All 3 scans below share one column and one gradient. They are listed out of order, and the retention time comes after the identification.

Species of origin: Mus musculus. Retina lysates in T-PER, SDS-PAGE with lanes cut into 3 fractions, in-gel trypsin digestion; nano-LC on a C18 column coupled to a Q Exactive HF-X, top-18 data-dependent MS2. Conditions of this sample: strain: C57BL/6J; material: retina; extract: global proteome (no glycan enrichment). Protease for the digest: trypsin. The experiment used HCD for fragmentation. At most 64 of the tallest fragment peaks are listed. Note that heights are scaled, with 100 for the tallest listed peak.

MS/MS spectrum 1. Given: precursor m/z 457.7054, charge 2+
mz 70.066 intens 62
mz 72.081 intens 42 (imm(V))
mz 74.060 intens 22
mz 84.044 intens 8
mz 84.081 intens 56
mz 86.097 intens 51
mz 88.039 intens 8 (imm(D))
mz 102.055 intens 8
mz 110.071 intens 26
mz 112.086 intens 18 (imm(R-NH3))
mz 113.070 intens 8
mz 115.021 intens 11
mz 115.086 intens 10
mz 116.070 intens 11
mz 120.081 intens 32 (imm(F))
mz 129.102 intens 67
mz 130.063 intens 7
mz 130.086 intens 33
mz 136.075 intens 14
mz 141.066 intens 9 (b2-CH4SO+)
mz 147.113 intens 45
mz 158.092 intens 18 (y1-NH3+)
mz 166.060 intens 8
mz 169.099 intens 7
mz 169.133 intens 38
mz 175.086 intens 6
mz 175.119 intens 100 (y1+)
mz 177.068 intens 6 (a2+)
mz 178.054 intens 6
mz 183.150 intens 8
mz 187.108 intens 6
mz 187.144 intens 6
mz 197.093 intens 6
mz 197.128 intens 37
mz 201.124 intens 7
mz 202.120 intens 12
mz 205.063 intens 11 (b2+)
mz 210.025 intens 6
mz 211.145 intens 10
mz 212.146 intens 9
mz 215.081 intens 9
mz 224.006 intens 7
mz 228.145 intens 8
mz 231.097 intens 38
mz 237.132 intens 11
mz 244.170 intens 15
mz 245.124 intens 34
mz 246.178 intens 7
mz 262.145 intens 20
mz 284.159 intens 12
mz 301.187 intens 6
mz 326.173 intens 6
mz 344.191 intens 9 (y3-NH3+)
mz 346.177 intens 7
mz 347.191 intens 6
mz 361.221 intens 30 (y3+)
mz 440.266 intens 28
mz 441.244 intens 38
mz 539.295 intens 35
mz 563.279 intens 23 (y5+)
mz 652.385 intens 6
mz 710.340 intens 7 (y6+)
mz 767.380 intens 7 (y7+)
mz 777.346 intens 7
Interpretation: M(ox)GFSDSVR [very high, 99%]
Elution time: 16.1 minutes

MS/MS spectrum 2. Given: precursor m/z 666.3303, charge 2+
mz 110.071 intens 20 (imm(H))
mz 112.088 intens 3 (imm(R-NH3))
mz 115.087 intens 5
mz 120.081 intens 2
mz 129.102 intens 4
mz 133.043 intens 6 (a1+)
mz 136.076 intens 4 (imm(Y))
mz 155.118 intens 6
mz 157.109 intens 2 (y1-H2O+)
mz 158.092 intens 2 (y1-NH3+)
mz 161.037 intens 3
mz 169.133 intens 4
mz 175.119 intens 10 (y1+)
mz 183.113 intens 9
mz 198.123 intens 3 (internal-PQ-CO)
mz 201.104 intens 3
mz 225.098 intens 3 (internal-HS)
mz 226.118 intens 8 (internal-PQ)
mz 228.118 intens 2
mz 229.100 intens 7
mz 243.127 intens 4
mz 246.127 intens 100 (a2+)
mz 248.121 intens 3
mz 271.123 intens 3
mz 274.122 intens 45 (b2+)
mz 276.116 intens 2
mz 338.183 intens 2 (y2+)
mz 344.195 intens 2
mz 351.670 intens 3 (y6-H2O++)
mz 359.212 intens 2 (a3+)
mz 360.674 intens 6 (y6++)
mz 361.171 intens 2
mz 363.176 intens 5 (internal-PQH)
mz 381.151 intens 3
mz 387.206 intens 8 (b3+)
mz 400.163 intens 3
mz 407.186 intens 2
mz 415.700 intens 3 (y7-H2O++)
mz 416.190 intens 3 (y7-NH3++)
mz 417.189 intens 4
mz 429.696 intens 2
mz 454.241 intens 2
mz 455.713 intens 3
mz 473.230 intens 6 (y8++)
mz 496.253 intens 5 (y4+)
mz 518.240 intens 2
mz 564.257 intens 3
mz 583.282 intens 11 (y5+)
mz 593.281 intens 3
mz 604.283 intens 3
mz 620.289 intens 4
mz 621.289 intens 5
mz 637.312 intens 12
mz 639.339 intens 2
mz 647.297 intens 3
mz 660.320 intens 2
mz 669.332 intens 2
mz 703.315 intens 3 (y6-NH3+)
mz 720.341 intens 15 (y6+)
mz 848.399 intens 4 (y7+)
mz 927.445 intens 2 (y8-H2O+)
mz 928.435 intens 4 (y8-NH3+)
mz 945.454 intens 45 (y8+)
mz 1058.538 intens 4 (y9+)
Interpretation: C(cam)LIPQHSGTYR [very high, 99%]
Elution time: 24.8 minutes

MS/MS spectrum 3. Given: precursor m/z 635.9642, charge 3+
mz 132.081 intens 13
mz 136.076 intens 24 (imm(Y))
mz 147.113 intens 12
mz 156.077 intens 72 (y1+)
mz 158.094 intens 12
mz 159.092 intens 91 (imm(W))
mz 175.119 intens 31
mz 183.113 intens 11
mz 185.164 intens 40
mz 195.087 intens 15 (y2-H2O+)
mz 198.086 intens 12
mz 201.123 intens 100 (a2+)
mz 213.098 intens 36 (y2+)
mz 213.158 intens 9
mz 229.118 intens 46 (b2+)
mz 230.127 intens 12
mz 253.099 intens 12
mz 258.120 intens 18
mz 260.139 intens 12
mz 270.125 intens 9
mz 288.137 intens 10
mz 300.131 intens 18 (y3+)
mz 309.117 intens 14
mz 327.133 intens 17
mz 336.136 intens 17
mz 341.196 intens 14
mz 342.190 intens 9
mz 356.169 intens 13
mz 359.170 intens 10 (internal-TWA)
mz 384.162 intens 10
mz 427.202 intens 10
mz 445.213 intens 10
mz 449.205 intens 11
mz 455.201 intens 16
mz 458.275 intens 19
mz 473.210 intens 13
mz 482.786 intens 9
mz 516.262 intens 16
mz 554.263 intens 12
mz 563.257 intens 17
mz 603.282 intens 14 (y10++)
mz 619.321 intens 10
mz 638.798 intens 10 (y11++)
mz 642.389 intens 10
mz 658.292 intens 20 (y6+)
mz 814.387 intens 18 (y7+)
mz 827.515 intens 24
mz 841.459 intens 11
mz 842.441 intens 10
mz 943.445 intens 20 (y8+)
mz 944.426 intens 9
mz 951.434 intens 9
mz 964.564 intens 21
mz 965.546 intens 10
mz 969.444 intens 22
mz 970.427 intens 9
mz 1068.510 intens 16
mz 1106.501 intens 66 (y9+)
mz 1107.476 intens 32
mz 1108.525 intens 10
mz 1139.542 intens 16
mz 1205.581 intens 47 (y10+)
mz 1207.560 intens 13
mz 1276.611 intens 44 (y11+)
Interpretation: VEGGTWAVYERPNFSGH [high, 90%]
Elution time: 27.6 minutes